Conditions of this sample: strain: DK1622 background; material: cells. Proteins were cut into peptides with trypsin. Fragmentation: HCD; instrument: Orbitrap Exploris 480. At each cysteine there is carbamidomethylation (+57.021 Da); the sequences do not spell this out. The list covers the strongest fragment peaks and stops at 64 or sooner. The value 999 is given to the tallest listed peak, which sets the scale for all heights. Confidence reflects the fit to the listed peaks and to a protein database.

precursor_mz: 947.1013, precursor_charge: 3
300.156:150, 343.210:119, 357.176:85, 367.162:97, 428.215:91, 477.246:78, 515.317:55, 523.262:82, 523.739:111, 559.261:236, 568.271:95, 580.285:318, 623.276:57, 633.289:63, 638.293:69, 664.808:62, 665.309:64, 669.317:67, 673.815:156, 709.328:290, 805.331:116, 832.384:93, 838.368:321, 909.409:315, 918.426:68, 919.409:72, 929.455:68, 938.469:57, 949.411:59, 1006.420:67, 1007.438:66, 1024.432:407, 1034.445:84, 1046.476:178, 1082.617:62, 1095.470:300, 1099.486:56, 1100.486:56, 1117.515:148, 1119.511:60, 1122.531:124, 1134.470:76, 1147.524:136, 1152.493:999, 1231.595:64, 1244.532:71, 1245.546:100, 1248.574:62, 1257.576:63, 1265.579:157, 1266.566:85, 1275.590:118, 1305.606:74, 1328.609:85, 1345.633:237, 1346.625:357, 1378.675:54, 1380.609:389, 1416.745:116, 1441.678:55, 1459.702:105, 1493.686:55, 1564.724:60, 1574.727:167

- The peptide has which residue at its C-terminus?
  Alanine, i.e. A.

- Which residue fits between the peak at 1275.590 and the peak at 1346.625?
  Observed 71.035, residue mass 71.037, matched to alanine (A).

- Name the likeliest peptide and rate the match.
  1. GATPPGSTYSDLQAIDIGADAEEGRYGGA - 99%

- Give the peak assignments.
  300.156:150 int(AID), 343.210:119 unknown, 357.176:85 int(DLQ), 367.162:97 y4, 428.215:91 int(DLQA), 477.246:78 unknown, 515.317:55 unknown, 523.262:82 y5, 523.739:111 unknown, 559.261:236 unknown, 568.271:95 b7, 580.285:318 y6, 623.276:57 unknown, 633.289:63 y13^2, 638.293:69 unknown, 664.808:62 unknown, 665.309:64 unknown, 669.317:67 b8, 673.815:156 unknown, 709.328:290 y7, 805.331:116 unknown, 832.384:93 b9, 838.368:321 y8, 909.409:315 y9, 918.426:68 unknown, 919.409:72 b10, 929.455:68 unknown, 938.469:57 unknown, 949.411:59 unknown, 1006.420:67 y10-18, 1007.438:66 unknown, 1024.432:407 y10, 1034.445:84 b11, 1046.476:178 unknown, 1082.617:62 unknown, 1095.470:300 y11, 1099.486:56 unknown, 1100.486:56 unknown, 1117.515:148 unknown, 1119.511:60 unknown, 1122.531:124 unknown, 1134.470:76 y12-18, 1147.524:136 b12, 1152.493:999 y12, 1231.595:64 unknown, 1244.532:71 unknown, 1245.546:100 unknown, 1248.574:62 unknown, 1257.576:63 b13-18, 1265.579:157 y13, 1266.566:85 unknown, 1275.590:118 b13, 1305.606:74 y26^2, 1328.609:85 b14-18, 1345.633:237 unknown, 1346.625:357 b14, 1378.675:54 unknown, 1380.609:389 y14, 1416.745:116 unknown, 1441.678:55 b15-18, 1459.702:105 b15, 1493.686:55 y15, 1564.724:60 y16, 1574.727:167 b16

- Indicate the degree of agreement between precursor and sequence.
  The calculated m/z equals 947.1054; accordingly, the error equals -4.3 ppm.

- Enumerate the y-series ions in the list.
  y4, y5, y6, y7, y8, y9, y10, y11, y12, y13, y14, y15, y16 and y26.

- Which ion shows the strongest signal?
  Identity of m/z 1152.493: y12 - the last 12 residues (GADAEEGRYGGA), charge 1+.